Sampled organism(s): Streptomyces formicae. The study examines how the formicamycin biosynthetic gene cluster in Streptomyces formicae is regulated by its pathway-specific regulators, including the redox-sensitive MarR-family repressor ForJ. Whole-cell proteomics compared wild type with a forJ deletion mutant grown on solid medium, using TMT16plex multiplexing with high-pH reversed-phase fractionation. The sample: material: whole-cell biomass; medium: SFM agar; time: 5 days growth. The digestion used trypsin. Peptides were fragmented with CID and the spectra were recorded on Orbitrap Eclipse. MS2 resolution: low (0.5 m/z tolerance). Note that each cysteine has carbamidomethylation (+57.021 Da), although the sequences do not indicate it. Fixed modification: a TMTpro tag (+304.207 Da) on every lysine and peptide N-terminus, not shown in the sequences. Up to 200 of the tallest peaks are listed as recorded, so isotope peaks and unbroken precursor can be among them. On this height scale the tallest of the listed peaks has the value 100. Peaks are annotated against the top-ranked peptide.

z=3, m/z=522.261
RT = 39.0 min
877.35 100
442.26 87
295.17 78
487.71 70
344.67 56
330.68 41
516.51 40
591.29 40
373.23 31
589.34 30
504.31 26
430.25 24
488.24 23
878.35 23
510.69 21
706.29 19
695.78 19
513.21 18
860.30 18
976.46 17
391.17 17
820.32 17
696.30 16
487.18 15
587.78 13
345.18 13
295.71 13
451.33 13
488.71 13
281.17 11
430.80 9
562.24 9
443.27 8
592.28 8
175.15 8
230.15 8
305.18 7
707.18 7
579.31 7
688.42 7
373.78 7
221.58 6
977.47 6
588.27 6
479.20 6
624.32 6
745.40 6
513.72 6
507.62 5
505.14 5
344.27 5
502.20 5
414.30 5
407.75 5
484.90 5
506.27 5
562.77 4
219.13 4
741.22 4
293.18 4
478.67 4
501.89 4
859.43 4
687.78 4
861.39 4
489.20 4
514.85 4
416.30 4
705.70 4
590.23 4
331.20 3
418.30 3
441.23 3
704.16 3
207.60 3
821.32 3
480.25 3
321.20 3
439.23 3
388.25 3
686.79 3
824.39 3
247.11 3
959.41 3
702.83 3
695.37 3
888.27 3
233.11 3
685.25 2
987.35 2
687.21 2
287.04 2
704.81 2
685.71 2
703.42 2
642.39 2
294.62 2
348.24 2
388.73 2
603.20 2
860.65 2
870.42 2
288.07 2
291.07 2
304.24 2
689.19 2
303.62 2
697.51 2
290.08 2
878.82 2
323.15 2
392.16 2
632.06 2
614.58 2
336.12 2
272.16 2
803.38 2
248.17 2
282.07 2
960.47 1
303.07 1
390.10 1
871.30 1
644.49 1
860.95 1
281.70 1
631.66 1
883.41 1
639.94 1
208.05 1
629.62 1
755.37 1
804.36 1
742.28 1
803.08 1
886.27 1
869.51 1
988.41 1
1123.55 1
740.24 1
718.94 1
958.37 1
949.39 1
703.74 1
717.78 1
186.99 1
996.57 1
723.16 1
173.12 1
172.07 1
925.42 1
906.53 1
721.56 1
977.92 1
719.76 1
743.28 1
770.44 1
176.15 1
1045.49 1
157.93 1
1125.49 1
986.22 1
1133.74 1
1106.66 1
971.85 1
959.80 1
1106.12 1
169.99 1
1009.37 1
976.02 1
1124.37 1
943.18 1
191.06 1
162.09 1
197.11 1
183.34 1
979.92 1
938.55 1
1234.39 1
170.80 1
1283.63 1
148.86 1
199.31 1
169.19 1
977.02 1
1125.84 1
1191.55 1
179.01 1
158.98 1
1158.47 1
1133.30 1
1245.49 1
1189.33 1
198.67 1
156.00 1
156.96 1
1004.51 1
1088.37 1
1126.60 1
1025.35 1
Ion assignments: 175.15 (y1+ +R), 391.17 (y3+ +TD), 591.29 (y5+ +AE), 706.29 (y6+ +D), 820.32 (y7+ +N), 877.35 (y8+ +G), 439.23 (y8++), 976.46 (y9+ +V), 562.24 (y10++ +F), 442.26 (b1+ +H), 589.34 (b2+ +F), 295.17 (b2++), 688.42 (b3+ +V), 344.67 (b3++), 745.40 (b4+ +G), 373.23 (b4++), 859.43 (b5+ +N), 487.71 (b6++ +D), 587.78 (b8++ +AE), 695.78 (b10++ +TD), 502.20 (y4-H2O+), 860.30 (y8-NH3+), 414.30 (a1+), 430.25 (b5++ or y8-H2O++), 516.51 (p-H2O+++), 392.16 (y3+ 13C), 443.27 (b1+ 13C), 590.23 (b2+ 13C), 592.28 (y5+ 13C), 707.18 (y6+ 13C), 821.32 (y7+ 13C), 878.35 (y8+ 13C)
Call: HFVGNDAETDR (confidence 0.99)
PTMs: only the fixed ones | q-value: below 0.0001 | From protein: Beta-glucosidase (KY5_2472c, A0A291Q6S7) | Protein positions: 161-171 | Organism: Streptomyces formicae | Measured neutral mass: 1563.761 Da | Order not fixed by the main ion series: A7-E8, T9-D10